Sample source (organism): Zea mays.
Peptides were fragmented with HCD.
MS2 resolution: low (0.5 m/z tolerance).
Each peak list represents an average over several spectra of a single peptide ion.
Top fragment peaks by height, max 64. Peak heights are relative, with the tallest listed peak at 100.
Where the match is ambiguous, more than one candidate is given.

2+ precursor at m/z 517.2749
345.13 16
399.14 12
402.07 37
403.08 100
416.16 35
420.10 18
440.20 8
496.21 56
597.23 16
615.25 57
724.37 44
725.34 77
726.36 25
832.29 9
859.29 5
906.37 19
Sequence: QYQTPLQR [good, 90%]
Mods: none | Chemical formula: C45H72N14O14 | Theoretical neutral mass: 1032.5352 Da | Protein match: NADP-dependent malic enzyme, chloroplastic (MOD1, P16243)
Annotated peaks:
- y3-NH3, 399.14
- b3-H2O, 402.07
- b3-NH3, 403.08
- y3, 416.16
- b3, 420.10
- y5-NH3, 597.23
- b7, 859.29